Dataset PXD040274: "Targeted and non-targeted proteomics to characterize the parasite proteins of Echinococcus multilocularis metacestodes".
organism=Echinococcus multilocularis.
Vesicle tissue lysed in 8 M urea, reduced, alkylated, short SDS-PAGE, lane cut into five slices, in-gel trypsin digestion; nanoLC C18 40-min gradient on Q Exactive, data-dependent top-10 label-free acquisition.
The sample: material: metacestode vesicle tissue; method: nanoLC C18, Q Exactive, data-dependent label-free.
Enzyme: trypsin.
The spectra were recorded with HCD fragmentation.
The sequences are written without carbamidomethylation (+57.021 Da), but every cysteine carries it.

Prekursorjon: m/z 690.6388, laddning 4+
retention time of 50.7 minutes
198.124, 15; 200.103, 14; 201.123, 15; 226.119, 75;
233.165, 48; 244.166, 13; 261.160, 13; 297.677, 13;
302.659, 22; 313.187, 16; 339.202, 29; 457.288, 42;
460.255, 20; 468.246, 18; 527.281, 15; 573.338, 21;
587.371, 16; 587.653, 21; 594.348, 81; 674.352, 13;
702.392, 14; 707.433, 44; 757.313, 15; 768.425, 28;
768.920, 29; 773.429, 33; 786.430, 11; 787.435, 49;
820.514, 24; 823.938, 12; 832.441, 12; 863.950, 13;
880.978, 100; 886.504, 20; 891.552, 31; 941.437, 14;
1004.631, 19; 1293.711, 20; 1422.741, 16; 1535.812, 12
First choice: FIGAALVDVIPQLECELALIHGRPK (0.99)
Calculated monoisotopic mass: 2758.5204 Da | Precursor error: +2.1 ppm | Matched intensity: 81% | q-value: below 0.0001 | Neutral mass: 2758.526 Da
Interpreted peaks: 198.124 is internal-PQ-CO, 200.103 is internal-GAA, 226.119 is internal-PQ, 233.165 is a2+, 244.166 is y2+, 261.160 is b2+, 297.677 is y5++, 313.187 is internal-IGAA, 339.202 is internal-IPQ, 457.288 is y4+, 460.255 is b5+, 468.246 is internal-PQLE, 573.338 is b6+, 587.653 is y15+++, 594.348 is y5+, 707.433 is y6+, 757.313 is internal-PQLECE, 768.425 is y13++, 768.920 is y13++ iso1, 787.435 is b8+, 820.514 is y7+, 823.938 is y14-NH3++, 880.978 is y15++, 886.504 is b9+, 891.552 is y8+, 1004.631 is y9+, 1293.711 is y11+, 1422.741 is y12+